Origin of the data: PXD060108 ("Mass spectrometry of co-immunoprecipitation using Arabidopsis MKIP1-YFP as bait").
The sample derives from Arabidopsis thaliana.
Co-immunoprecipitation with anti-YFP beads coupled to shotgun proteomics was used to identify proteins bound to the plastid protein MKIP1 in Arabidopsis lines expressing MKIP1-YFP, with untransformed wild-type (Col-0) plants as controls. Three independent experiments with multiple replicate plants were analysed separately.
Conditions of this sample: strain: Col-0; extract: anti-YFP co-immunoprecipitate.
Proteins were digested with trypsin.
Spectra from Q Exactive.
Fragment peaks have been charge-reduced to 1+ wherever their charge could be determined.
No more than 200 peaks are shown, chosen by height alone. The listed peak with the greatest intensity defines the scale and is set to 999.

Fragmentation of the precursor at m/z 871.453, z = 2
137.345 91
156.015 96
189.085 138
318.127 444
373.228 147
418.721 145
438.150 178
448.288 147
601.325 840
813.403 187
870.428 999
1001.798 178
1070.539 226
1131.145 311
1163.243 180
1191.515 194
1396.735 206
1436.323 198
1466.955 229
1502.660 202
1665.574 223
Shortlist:
#1 TSEIIQSLGPDPTLDR (0.90)
Bonds covered: 5 of 15
Peak identities:
  601.325 y(5)
  813.403 y(7)
  1070.539 y(10)
  189.085 b(2)
  318.127 b(3)